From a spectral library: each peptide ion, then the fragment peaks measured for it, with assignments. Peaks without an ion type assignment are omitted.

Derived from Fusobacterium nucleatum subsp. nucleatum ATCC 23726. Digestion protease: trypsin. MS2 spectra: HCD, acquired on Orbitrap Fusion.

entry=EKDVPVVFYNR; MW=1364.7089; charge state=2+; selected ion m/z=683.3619
            m/z  Intensität [%]       Zuordnung
===============================================
        136.076               2           Imm-Y
        169.134               4      int(VP-CO)
        175.118               5              y1
        197.128               5         int(VP)
        240.134              21          b2-H2O
        258.145               7              b2
        289.162               2              y2
        296.198               5        int(VPV)
        355.162              19          b3-H2O
        373.173              19              b3
        435.203               2          y3-NH3
        443.266               2       int(PVVF)
        444.247               6              a4
        452.223               4              y3
        454.232               8          b4-H2O
        472.241               5              b4
        582.269               2          y4-NH3
        599.296               8              y4
        698.363              10              y5
        797.432               6              y6
        877.464               5          y7-NH3
        894.484             100              y7
        993.549              10              y8
       1108.577              17              y9
Estimated confidence: almost certain